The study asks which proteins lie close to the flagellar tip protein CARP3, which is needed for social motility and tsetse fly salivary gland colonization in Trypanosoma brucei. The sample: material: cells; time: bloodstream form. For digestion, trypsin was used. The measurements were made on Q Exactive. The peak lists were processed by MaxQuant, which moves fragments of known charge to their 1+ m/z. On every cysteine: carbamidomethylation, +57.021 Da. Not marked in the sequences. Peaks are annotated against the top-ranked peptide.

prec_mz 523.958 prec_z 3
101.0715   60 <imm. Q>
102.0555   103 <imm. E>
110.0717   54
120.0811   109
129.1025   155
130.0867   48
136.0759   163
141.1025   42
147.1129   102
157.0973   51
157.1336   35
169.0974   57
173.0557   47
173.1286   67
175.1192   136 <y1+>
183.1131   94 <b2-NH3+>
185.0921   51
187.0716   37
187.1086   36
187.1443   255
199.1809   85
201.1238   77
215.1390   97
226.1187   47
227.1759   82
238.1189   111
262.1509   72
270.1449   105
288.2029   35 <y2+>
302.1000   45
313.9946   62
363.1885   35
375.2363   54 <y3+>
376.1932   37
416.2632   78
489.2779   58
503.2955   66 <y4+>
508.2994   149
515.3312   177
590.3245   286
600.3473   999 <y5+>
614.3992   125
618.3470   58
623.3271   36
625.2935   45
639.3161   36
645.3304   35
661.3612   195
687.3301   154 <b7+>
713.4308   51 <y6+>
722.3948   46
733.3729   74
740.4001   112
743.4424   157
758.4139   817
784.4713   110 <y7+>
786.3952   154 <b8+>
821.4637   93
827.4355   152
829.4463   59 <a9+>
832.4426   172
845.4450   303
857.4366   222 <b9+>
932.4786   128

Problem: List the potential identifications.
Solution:
#1 KATAEEGVALPQSIR: 99%